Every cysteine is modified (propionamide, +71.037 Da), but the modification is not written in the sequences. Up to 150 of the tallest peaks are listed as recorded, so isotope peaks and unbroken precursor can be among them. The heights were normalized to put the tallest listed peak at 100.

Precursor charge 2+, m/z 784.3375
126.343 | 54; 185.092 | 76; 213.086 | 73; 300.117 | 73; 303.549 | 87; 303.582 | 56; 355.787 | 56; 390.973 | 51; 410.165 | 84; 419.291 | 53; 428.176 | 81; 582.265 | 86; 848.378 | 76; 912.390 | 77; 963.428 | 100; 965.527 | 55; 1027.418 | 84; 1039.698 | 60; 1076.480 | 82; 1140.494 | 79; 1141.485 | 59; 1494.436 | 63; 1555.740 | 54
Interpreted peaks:
mz,ion
582.265,y4
912.390,y7 +SNE
1027.418,y8 +D
1140.494,y9 +I
213.086,b2 +DP
300.117,b3 +S
428.176,b4 +Q
410.165,b4-H2O
185.092,a2
Candidates:
1) DPSQIDSNEPYM(+15.99)R - 0.99
Modified residues: oxidation on M12; Calculated monoisotopic mass: 1566.6620 Da; Explained intensity: 44%; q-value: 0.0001; Residues whose order the peaks leave open: D1-P2, S7-E9, P10-R13

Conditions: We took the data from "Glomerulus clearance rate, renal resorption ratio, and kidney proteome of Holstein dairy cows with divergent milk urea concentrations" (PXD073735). The sample was prepared from Bos taurus. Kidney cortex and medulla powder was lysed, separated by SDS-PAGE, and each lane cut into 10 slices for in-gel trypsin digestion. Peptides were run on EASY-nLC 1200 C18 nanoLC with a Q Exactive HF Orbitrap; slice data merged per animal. The sample: strain: German Holstein; material: kidney cortex and medulla; medium: total mixed ration, 15% crude protein. Digestion was done with trypsin. The mass spectrometer used for acquisition was Q Exactive HF.